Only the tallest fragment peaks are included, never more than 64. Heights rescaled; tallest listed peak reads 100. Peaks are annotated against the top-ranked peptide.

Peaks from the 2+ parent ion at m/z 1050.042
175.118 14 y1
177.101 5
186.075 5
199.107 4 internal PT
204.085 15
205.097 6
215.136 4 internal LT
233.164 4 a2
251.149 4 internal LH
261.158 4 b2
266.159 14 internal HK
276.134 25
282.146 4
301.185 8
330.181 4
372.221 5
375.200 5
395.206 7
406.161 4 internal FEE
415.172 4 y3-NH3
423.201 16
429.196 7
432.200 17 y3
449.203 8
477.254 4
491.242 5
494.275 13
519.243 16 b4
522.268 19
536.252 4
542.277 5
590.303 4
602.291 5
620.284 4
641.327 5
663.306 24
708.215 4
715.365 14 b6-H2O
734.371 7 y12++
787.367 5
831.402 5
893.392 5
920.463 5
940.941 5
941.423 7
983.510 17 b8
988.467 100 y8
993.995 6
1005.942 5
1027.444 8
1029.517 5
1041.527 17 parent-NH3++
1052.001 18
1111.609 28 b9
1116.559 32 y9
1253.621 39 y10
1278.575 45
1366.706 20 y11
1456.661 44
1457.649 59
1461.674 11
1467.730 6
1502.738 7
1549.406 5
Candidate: IFEELTLHKPTQVMPC(+57.02)R, 0.99
Molecular formula: C93H151N25O26S2; Calculated mass: 2098.0704 Da; Explained intensity: 44%; Bonds covered: 9 of 16; Organism: Homo sapiens; Observed mass: 2098.069 Da

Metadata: The sample comes from Homo sapiens. Sample conditions: strain: K562; treatment: none (nuclear proteome); extract: nuclear extract, FASP digest; method: label-free, SAX fractionation; fraction: SAX pH 8. Cleavage enzyme: trypsin. Tandem mass spectra were obtained by HCD.